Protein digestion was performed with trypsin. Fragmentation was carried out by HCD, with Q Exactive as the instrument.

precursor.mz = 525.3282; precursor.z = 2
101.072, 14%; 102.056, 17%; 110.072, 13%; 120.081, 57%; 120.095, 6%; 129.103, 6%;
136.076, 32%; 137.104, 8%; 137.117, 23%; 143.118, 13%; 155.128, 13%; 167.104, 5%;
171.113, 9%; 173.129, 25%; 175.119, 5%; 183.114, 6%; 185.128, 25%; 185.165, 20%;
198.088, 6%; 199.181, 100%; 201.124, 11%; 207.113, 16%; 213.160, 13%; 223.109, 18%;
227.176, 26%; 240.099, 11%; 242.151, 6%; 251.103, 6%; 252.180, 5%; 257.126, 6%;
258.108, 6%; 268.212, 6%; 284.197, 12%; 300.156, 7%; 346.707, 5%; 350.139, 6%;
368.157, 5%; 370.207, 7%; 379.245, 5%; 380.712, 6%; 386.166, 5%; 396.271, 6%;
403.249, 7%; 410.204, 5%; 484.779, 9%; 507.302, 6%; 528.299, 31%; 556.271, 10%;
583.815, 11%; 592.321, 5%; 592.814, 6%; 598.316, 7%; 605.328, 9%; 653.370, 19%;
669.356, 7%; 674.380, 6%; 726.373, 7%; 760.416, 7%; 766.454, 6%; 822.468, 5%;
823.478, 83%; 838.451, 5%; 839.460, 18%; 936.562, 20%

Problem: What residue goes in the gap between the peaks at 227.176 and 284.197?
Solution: Delta = 57.021; match: glycine (G) (residue mass 57.021).

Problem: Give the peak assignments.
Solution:
  155.128 y1
  268.212 y2
  396.271 y3
  653.370 y5
  766.454 y6
  823.478 y7
  936.562 y8
  227.176 b2
  284.197 b3
  137.117 y1-H2O
  379.245 y3-NH3
  507.302 y4-NH3
  199.181 a2
  300.156 int(GLE)
  368.157 int(EQQ-H2O)
  370.207 int(QQL)
  386.166 int(EQQ)
  101.072 Q immonium
  102.056 E immonium

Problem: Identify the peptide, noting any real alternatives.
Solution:
  ILGLEQQLK(+8) 99%

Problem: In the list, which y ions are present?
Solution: y1, y2, y3, y5, y6, y7 and y8.

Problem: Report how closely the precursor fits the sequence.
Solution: The theoretical m/z is 525.3259, which gives an error of +4.4 ppm.

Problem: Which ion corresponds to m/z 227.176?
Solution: The signal at m/z 227.176 is annotated b2: the first 2 residues (IL), charge 1+.